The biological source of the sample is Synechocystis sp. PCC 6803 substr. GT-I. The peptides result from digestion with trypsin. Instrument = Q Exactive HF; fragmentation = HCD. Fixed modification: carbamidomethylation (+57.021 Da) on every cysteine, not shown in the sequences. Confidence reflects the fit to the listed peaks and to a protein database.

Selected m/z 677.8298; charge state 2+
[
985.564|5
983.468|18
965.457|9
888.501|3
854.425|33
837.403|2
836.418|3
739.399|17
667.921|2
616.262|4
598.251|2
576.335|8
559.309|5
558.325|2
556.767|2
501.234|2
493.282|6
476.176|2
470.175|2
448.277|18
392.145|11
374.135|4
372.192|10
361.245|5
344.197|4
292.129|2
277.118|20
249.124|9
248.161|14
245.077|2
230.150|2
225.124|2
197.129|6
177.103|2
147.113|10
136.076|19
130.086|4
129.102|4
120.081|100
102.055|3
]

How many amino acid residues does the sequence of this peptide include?
11 residues in total.

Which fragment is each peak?
147.113 -> y1 | 248.161 -> y2 | 361.245 -> y3 | 448.277 -> y4 | 576.335 -> y5 | 739.399 -> y6 | 854.425 -> y7 | 983.468 -> y8 | 225.124 -> b2 | 372.192 -> b3 | 501.234 -> b4 | 616.262 -> b5 | 129.102 -> y1-18 | 130.086 -> y1-17 | 230.150 -> y2-18 | 558.325 -> y5-18 | 559.309 -> y5-17 | 836.418 -> y7-18 | 837.403 -> y7-17 | 965.457 -> y8-18 | 556.767 -> y9-18^2 | 598.251 -> b5-18 | 197.129 -> a2 | 344.197 -> a3 | 245.077 -> internal ED | 249.124 -> internal FE-28 | 277.118 -> internal FE | 292.129 -> internal YQ | 374.135 -> internal FED-18 | 392.145 -> internal FED | 102.055 -> E immonium | 120.081 -> F immonium | 136.076 -> Y immonium

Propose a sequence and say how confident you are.
  [Gln->pyro-Glu]-QLFEDYQSLTK: confident, 99%

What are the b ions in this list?
b2, b3, b4 and b5.

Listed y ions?
y1, y2, y3, y4, y5, y6, y7 and y8.